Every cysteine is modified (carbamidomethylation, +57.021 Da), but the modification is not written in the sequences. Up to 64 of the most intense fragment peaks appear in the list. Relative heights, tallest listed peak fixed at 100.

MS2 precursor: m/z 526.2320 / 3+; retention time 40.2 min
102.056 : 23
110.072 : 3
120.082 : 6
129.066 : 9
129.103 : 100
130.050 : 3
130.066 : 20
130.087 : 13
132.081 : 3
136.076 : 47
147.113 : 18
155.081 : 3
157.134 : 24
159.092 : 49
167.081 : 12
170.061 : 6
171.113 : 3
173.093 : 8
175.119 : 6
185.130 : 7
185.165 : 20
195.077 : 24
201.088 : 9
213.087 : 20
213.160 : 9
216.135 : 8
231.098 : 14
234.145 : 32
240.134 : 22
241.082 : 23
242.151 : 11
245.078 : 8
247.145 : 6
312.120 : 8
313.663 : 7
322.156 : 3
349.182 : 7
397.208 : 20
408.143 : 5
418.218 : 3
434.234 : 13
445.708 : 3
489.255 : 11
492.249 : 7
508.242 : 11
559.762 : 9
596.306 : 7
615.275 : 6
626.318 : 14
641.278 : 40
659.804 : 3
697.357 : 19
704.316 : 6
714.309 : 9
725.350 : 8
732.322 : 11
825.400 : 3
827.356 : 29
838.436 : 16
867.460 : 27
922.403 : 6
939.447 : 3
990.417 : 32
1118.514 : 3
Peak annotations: 147.113 is y1; 234.145 is y2; 397.208 is y3; 641.278 is y5; 827.356 is y6; 990.417 is y7; 1118.514 is y8; 559.762 is y8++; 659.804 is y10++; 129.103 is y1-H2O; 130.087 is y1-NH3; 216.135 is y2-H2O; 508.242 is y4-H2O; 615.275 is y9-H2O++; 241.082 is b2-H2O; 312.120 is b3-H2O; 732.322 is b6-H2O; 102.056 is a1; 231.098 is a2; 173.093 is internal EA-CO; 201.088 is internal EA; 245.078 is internal DE; 408.143 is internal DEY; 492.249 is internal AEKY; 136.076 is imm Y; 159.092 is imm W
Ranking:
* EEAEKYWDEYSK [99%]
PTMs: none
Precursor error: +0.8 ppm
Explained intensity: 58%
Bonds covered: 8 of 11
Measured neutral mass: 1575.674 Da

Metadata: Taxonomy: Clostridioides difficile 630. Conditions of this sample: strain: 630; material: spores; extract: total spore proteins, urea 8 M. Digestion protease: trypsin. The spectra come from Q Exactive HF, and fragmentation was by HCD.